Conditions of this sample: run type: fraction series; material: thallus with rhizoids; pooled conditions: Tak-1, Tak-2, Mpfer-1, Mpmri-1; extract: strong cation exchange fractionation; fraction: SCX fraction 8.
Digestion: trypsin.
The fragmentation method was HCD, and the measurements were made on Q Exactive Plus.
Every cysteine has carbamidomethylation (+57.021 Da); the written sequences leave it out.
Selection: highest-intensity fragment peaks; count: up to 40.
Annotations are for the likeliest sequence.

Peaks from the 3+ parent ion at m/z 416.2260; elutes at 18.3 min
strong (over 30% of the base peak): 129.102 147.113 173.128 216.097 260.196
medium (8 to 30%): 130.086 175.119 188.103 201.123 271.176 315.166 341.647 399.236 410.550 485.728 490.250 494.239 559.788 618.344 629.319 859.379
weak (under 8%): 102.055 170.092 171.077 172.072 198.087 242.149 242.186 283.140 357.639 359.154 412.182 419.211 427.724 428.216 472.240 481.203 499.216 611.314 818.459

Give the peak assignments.
147.113,y1
260.196,y2
490.250,y4
618.344,y5
818.459,y7
559.788,y10 2+
629.319,b6
315.166,b6 2+
494.239,b9 2+
129.102,y1-H2O
130.086,y1-NH3
242.186,y2-H2O
472.240,y4-H2O
283.140,b3-NH3
412.182,b4-NH3
499.216,b5-NH3
611.314,b6-H2O
427.724,b8-H2O 2+
428.216,b8-NH3 2+
485.728,b9-NH3 2+
410.550,p-NH3 3+
172.072,int. GN
173.128,int. SL-CO
201.123,int. SL
359.154,int. KDD
102.055,Imm-E

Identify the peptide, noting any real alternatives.
KGNESLKDDLK - 0.99

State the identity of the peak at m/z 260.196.
At m/z 260.196 the ion is y2, which denotes the last 2 residues (LK), charge 1+.

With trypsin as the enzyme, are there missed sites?
2 in total, after K1 and K7.

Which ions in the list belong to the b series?
b6 and b9.

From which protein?
Uncharacterized protein (AXG93_625s1040, A0A176VF04), residues 379 to 389; the same sequence is also encoded elsewhere (other genes: 1).